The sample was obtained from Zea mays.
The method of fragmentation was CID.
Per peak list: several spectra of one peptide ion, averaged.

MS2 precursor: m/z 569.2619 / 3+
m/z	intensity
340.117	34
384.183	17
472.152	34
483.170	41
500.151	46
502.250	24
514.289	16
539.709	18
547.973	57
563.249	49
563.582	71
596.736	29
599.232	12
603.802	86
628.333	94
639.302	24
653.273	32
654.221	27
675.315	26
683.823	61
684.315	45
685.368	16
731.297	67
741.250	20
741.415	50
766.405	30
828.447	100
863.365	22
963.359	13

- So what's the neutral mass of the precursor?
  In daltons, 1704.764, from (m/z − 1.00728) × 3.

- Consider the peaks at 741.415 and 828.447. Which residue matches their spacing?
  Spacing 87.032 -> serine (S), residue mass 87.032.

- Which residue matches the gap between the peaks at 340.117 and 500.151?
  Taking the difference yields 160.034, in agreement with cysteine (C) with carbamidomethylation, residue mass 160.031.

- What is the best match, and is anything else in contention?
  SDHC(+57.02)PGSHSLNLPER
Confidence: very strong
Competing matches: none

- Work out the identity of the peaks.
  b3: 340.117
y3-NH3: 384.183
a4: 472.152
b9(2+): 483.170
b4: 500.151
y4: 514.289
b10(2+): 539.709
p-H2O(3+): 563.249
p-NH3(3+): 563.582
b11(2+): 596.736
y11(2+): 603.802
y5: 628.333
b12(2+): 653.273
b6: 654.221
y12-NH3(2+): 675.315
y12(2+): 683.823
y12(2+) 13C: 684.315
b7: 741.250
y6: 741.415
y7: 828.447

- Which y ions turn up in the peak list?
  y4, y5, y6, y7, y11 and y12.

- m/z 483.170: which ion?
  The peak at m/z 483.170 is b9(2+): the first 9 residues (SDHCPGSHS), charge 2+.